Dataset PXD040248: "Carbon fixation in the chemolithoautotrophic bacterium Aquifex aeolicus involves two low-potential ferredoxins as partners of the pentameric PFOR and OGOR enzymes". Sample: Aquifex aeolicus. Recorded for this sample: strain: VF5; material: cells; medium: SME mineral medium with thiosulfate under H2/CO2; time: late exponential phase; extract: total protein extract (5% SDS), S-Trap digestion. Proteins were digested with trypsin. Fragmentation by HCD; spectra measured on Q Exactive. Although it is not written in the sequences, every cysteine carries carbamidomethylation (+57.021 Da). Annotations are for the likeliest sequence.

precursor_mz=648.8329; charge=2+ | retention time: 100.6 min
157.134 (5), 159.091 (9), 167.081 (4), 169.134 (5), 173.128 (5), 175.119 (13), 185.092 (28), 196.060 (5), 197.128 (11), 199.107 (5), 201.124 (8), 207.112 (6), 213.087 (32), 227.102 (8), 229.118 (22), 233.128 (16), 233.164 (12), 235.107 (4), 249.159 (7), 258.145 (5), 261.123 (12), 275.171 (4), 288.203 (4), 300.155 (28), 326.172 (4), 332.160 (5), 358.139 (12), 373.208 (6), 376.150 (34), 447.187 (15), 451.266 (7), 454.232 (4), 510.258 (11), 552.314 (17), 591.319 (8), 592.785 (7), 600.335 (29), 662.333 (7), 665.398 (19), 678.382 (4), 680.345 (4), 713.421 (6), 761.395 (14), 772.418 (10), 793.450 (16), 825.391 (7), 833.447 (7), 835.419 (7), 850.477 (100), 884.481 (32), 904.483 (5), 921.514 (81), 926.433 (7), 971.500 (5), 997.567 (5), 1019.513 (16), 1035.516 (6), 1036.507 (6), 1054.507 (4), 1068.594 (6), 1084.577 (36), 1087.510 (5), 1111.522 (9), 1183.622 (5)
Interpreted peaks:
  175.119 y(1) +R
  288.203 y(2) +I
  451.266 y(3) +Y
  552.314 y(4) +T
  665.398 y(5) +L
  793.450 y(6) +Q
  850.477 y(7) +G
  921.514 y(8) +A
  1084.577 y(9) +Y
  591.319 y(10)²⁺ +P
  213.087 b(2) +DP
  376.150 b(3) +Y
  447.187 b(4) +A
  833.447 y(7)-NH3
  904.483 y(8)-NH3
  358.139 b(3)-H2O
  185.092 a(2)
  207.112 int. YA-CO
  233.128 int. PY-CO
  235.107 int. YA
  261.123 int. PY
  332.160 int. PYA
Putative peptide: DPYAGQLTYIR (confidence 0.99)
Molecular formula: C59H89N15O18 | Theoretical neutral mass: 1295.6510 Da | Mass error: +0.2 ppm | Bond coverage: 10 of 10 | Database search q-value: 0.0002 | Protein match: Elongation factor G (fusA, O66428) | Residues: 323-333 | Species: Aquifex aeolicus | Observed mass: 1295.651 Da | Cleavage: one end was not made by the enzyme